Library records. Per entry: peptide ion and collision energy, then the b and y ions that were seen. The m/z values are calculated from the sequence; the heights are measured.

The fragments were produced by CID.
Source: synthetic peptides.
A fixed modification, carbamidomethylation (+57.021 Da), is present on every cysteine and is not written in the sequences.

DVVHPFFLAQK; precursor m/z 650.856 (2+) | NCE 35
215.103  32 [b2]
275.171  13 [y2]
314.171  11 [b3]
346.208  32 [y3]
348.179  1 [b6^2]
421.713  2 [b7^2]
425.745  48 [y7^2]
451.230  240 [b4]
459.293  27 [y4]
478.255  11 [b8^2]
494.274  340 [y8^2]
513.774  17 [b9^2]
543.808  114 [y9^2]
548.283  14 [b5]
593.343  91 [y10^2]
606.361  30 [y5]
695.351  18 [b6]
753.429  60 [y6]
842.420  38 [b7]
850.482  1000 [y7]
955.504  61 [b8]
987.541  144 [y8]
1026.541  65 [b9]
1086.609  29 [y9]
1154.599  61 [b10]

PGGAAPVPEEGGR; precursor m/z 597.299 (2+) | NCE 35
175.119  1 [y1]
212.103  78 [b3]
283.140  125 [b4]
289.162  22 [y3]
322.654  4 [y6^2]
354.177  424 [b5]
372.188  1 [y7^2]
418.204  26 [y4]
420.714  20 [y8^2]
451.230  22 [b6]
456.233  12 [y9^2]
520.262  3 [y11^2]
547.247  9 [y5]
548.773  16 [y12^2]
550.298  188 [b7]
644.300  314 [y6]
647.351  4 [b8]
743.368  21 [y7]
776.394  17 [b9]
840.421  1000 [y8]
905.436  22 [b10]
911.458  144 [y9]
962.458  2 [b11]
982.495  15 [y10]
1019.479  3 [b12]
1039.517  29 [y11]
1096.538  19 [y12]

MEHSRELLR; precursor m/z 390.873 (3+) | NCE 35
144.605  1 [y2^2]
175.119  17 [y1]
201.147  1 [y3^2]
243.094  10 [b4^2]
261.090  93 [b2]
265.668  2 [y4^2]
288.203  11 [y2]
321.145  22 [b5^2]
343.719  21 [y5^2]
387.235  5 [y6^2]
398.149  12 [b3]
401.287  17 [y3]
442.208  19 [b7^2]
455.764  1000 [y7^2]
485.181  4 [b4]
498.750  8 [b8^2]
520.286  593 [y8^2]
530.330  43 [y4]
686.431  1 [y5]
770.325  1 [b6]
773.463  1 [y6]
883.409  1 [b7]

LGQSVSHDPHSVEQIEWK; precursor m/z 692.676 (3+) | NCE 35
288.163  6 [y4^2]
299.171  7 [b3]
333.192  61 [y2]
352.192  2 [y5^2]
355.185  5 [b7^2]
386.203  2 [b4]
412.698  5 [b8^2]
416.714  3 [y6^2]
461.225  4 [b9^2]
462.235  10 [y3]
466.248  1 [y7^2]
485.272  7 [b5]
509.764  4 [y8^2]
529.754  19 [b10^2]
572.304  15 [b6]
573.270  14 [b11^2]
575.319  10 [y4]
578.293  29 [y9^2]
622.805  11 [b12^2]
626.820  1000 [y10^2]
684.333  74 [y11^2]
703.377  10 [y5]
709.363  7 [b7]
751.355  20 [b14^2]
752.863  4 [y12^2]
796.379  52 [y13^2]
807.897  25 [b15^2]
824.390  738 [b8]
832.420  22 [y6]
845.913  23 [y14^2]
872.418  93 [b16^2]
889.429  40 [y15^2]
921.442  19 [b9]
931.488  17 [y7]
953.458  6 [y16^2]
965.458  14 [b17^2]
981.969  6 [y17^2]
1018.520  72 [y8]
1058.501  3 [b10]
1155.579  2 [y9]
1244.602  2 [b12]
1252.632  5 [y10]
1367.659  2 [y11]
1373.644  1 [b13]
1501.703  1 [b14]

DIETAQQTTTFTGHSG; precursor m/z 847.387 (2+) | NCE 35
300.130  79 [y3]
357.152  203 [y4]
358.161  176 [b3]
404.185  34 [y8^2]
458.199  644 [y5]
459.209  303 [b4]
530.246  314 [b5]
582.768  64 [y11^2]
605.268  653 [y6]
618.286  96 [y12^2]
658.304  341 [b6]
668.810  305 [y13^2]
706.315  812 [y7]
733.331  504 [y14^2]
766.355  202 [b14^2]
786.363  513 [b7]
807.363  794 [y8]
809.871  377 [b15^2]
887.411  384 [b8]
908.411  1000 [y9]
988.458  248 [b9]
1036.469  790 [y10]
1089.506  245 [b10]
1164.528  911 [y11]
1235.565  394 [y12]
1236.574  414 [b11]
1336.613  390 [y13]
1337.622  428 [b12]
1394.643  33 [b13]
1465.655  61 [y14]
1531.702  3 [b14]

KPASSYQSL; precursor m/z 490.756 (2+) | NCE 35
219.134  761 [y2]
226.155  43 [b2]
236.132  1 [b5^2]
297.192  32 [b3]
347.193  42 [y3]
381.693  113 [b7^2]
384.224  77 [b4]
425.209  327 [b8^2]
471.256  45 [b5]
510.256  15 [y4]
597.288  31 [y5]
634.320  169 [b6]
684.320  27 [y6]
755.357  20 [y7]
762.378  1000 [b7]
849.410  218 [b8]
852.410  6 [y8]

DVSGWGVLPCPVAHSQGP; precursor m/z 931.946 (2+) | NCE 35
301.151  3 [y3]
359.156  14 [b4]
388.183  15 [y4]
525.242  35 [y5]
525.245  35 [y10^2]
545.235  36 [b5]
581.787  29 [y11^2]
596.279  90 [y6]
602.257  33 [b6]
631.322  10 [y12^2]
695.347  43 [y7]
701.325  227 [b7]
752.872  44 [y14^2]
781.383  150 [y15^2]
781.875  150 [b15^2]
792.400  123 [y8]
814.409  416 [b8]
824.899  240 [y16^2]
845.904  241 [b16^2]
874.415  405 [b17^2]
874.433  405 [y17^2]
911.462  27 [b9]
952.431  36 [y9]
1049.483  1000 [y10]
1071.493  76 [b10]
1162.567  529 [y11]
1168.546  4 [b11]
1261.636  27 [y12]
1267.614  65 [b12]
1318.657  184 [y13]
1338.651  25 [b13]
1475.710  13 [b14]
1504.737  8 [y14]
1562.742  24 [b15]
1648.790  1 [y16]
1690.801  16 [b16]
1747.822  1 [b17]
1747.858  1 [y17]

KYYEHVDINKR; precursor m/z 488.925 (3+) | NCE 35
152.111  1 [y2^2]
175.119  132 [y1]
209.132  11 [y3^2]
228.118  9 [b3^2]
265.674  75 [y4^2]
292.166  22 [b2]
303.214  45 [y2]
323.188  55 [y5^2]
361.169  180 [b5^2]
372.722  286 [y6^2]
410.703  127 [b6^2]
417.257  121 [y3]
441.251  194 [y7^2]
455.229  26 [b3]
468.217  526 [b7^2]
505.773  72 [y8^2]
524.759  78 [b8^2]
530.341  164 [y4]
581.780  31 [b9^2]
584.271  37 [b4]
587.304  618 [y9^2]
645.368  574 [y5]
668.836  1000 [y10^2]
721.330  173 [b5]
744.436  106 [y6]
820.399  15 [b6]
881.495  8 [y7]
935.426  10 [b7]
1010.538  8 [y8]
1048.510  4 [b8]
1162.553  15 [b9]

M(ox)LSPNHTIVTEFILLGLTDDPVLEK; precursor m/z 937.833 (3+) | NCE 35
389.239  197 [y3]
399.184  20 [b7^2]
408.211  29 [y7^2]
445.212  106 [b4]
458.735  37 [y8^2]
488.308  104 [y4]
559.254  68 [b5]
585.361  251 [y5]
600.330  72 [y11^2]
693.840  132 [b12^2]
696.313  93 [b6]
700.388  310 [y6]
713.414  38 [y13^2]
750.382  186 [b13^2]
786.948  161 [y14^2]
797.361  92 [b7]
806.924  638 [b14^2]
815.415  854 [y7]
851.469  147 [y15^2]
863.466  605 [b15^2]
891.977  408 [b16^2]
901.993  489 [y16^2]
916.462  1000 [y8]
951.527  30 [y17^2]
999.042  585 [b18^2]
1008.069  105 [y18^2]
1009.514  137 [b9]
1029.546  289 [y9]
1056.556  211 [b19^2]
1058.593  63 [y19^2]
1086.568  797 [y10]
1110.561  156 [b10]
1114.069  429 [b20^2]
1127.122  48 [y20^2]
1162.596  448 [b21^2]
1184.144  156 [y21^2]
1199.652  174 [y11]
1212.130  313 [b22^2]
1232.670  158 [y22^2]
1239.604  169 [b11]
1276.186  357 [y23^2]
1312.736  77 [y12]
1333.193  381 [b24^2]
1386.672  99 [b12]
1425.820  29 [y13]
1499.756  125 [b13]
1572.888  33 [y14]
1612.840  107 [b14]
1701.931  7 [y15]
1725.924  11 [b15]
1782.946  4 [b16]

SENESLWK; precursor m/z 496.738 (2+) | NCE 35
147.113  29 [y1]
217.082  318 [b2]
267.158  1 [y4^2]
331.125  24 [b3]
333.192  158 [y2]
388.701  28 [y6^2]
446.276  34 [y3]
453.222  16 [y7^2]
460.167  75 [b4]
533.308  156 [y4]
547.199  12 [b5]
660.284  48 [b6]
662.351  120 [y5]
776.394  1000 [y6]
846.363  73 [b7]
905.436  7 [y7]